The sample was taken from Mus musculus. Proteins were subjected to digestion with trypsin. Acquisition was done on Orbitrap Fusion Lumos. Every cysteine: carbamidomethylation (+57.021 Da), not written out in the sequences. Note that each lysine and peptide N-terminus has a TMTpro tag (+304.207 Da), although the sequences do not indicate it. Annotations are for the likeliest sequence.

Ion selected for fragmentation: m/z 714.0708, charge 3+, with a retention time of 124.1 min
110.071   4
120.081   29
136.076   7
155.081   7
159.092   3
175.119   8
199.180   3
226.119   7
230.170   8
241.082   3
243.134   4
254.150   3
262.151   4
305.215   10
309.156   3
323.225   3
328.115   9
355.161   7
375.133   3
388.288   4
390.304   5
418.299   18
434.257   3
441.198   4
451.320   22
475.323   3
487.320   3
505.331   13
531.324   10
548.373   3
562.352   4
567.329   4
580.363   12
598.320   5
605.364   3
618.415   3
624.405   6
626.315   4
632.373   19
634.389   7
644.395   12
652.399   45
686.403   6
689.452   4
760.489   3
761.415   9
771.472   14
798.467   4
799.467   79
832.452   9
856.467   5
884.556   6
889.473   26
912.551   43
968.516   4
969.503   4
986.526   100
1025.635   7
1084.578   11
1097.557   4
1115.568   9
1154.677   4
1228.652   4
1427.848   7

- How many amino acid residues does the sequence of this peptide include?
  Residues: 17.

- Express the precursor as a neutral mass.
  Multiplying (m/z − 1.00728) by 3 gives a neutral mass of 2139.191 Da.

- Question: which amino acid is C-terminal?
  It is arginine (R).

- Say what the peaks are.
  120.081 = F immonium, 155.081 = int. PG, 175.119 = y_1, 226.119 = int. PGA, 243.134 = int. LE, 262.151 = y_2, 305.215 = cleaved tag, 355.161 = int. EPGA, 390.304 = a_1, 418.299 = b_1, 487.320 = b_2-H2O, 505.331 = b_2, 531.324 = y_5, 624.405 = a_3, 632.373 = y_6, 634.389 = b_3-H2O, 652.399 = b_3, 761.415 = y_7, 771.472 = a_4, 799.467 = b_4, 832.452 = y_8, 884.556 = a_5, 889.473 = y_9, 912.551 = b_5, 968.516 = y_10-H2O, 969.503 = y_10-NH3, 986.526 = y_10, 1025.635 = b_6, 1097.557 = y_11-H2O, 1115.568 = y_11, 1154.677 = b_7, 1228.652 = y_12

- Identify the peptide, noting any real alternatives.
  LSFFLLEPGAETGLVSR (prob. 0.99)

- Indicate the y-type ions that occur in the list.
  y1, y2, y5, y6, y7, y8, y9, y10, y11 and y12.

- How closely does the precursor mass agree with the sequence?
  The theoretical value, m/z 714.0706, yields a relative error of +0.2 ppm.

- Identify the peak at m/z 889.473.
  Ion: y_9. m/z: 889.473. Corresponds to the last 9 residues (GAETGLVSR), charge 1+.

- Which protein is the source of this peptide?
  Protocadherin gamma-C3 (Pcdhgc3, Q91XX1), residues 492 to 508.